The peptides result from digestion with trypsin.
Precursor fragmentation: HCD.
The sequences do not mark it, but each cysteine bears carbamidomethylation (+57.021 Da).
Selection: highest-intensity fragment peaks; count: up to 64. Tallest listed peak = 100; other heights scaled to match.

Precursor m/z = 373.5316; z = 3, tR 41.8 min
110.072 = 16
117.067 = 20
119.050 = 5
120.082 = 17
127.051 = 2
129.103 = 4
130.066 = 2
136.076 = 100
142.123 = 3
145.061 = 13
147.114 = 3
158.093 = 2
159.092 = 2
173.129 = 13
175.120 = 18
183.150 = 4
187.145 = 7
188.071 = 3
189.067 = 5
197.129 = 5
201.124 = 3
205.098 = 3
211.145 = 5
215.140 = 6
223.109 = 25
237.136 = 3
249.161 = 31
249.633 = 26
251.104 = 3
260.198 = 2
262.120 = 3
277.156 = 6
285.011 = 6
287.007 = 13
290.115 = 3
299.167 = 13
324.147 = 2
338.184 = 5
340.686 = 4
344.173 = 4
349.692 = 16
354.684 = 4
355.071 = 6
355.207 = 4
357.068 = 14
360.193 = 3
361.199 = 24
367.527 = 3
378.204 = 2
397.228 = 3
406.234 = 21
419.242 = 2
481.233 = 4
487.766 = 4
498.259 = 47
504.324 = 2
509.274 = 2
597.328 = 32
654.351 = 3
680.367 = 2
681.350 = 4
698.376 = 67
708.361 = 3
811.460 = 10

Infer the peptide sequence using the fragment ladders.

The neutral mass calculated from the precursor m/z 373.5316 and charge 3+ is 1117.573 Da.

y series (read from the C-terminus; start 19.018, water plus a proton):
y1 175.120: +156.102 = R
y2 361.199: +186.079 = W
y3 498.259: +137.060 = H
y4 597.328: +99.069 = V
y5 698.376: +101.048 = T
y6 811.460: +113.084 = L/I
Delta (MH+ - last y): 307.12 = a gap of unknown composition

These steps get as far as (307.12 Da)LTVHWR, leaving the gaps open. L = Leu or Ile.

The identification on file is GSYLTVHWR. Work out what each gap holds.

The gap of 307.12 is GSY, calculated 307.117.
Whole peptide: calculated 1117.567 Da, measured 1117.573.

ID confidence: 99%
What each peak is:
y(1)	175.12
y(2)	361.20
y(3)	498.26
y(3)^2+	249.63
y(4)	597.33
y(4)^2+	299.17
y(5)	698.38
y(5)^2+	349.69
y(6)	811.46
y(6)^2+	406.23
y(7)^2+	487.77
b(2)	145.06
y(1)-NH3	158.09
y(2)-NH3	344.17
y(3)-NH3	481.23
y(5)-H2O	680.37
y(5)-NH3	681.35
y(5)-H2O^2+	340.69
y(6)-H2O^2+	397.23
b(2)-H2O	127.05
b(3)-H2O	290.12
a(2)	117.07
parent-H2O^3+	367.53
int TV-CO	173.13
int LT-CO	187.15
int LT-H2O	197.13
int TV	201.12
int LT	215.14
int SY-CO	223.11
int VH	237.14
int YL-CO	249.16
int SY	251.10
int YL	277.16
int HW	324.15
int TVH	338.18
int YLT-H2O	360.19
int YLT	378.20
Imm-H	110.07
Imm-Y	136.08
Imm-W	159.09